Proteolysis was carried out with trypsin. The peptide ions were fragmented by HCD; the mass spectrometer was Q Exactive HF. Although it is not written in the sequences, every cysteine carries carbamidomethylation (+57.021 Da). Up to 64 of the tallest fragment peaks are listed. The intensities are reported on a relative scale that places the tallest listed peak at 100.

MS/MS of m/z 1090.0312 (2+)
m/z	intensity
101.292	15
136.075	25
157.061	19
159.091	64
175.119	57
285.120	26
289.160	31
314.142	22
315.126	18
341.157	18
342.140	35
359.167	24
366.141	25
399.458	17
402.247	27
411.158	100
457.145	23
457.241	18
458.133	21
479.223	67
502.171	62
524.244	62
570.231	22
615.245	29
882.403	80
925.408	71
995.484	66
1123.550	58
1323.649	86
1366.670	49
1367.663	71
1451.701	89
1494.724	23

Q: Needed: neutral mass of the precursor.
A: 2178.048 Da, obtained as 2 × (m/z − 1.00728).

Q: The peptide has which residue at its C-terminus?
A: Arginine, R.

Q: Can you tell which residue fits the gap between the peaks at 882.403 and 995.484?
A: The match is leucine or isoleucine (L/I): gap 113.081, residue mass 113.084.

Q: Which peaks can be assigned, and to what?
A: [(175.119, "y1"), (289.160, "y2"), (402.247, "y3"), (882.403, "y7"), (995.484, "y8"), (1123.550, "y9"), (1323.649, "y11"), (157.061, "b1"), (285.120, "b2"), (342.140, "b3"), (502.171, "b4"), (615.245, "b5"), (925.408, "b8-H2O"), (314.142, "a3"), (457.241, "internal QSLQ"), (136.075, "Imm-Y")]

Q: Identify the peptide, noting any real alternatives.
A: (+27.99)-QQGCLLQSLQLGEMYLNR 0.90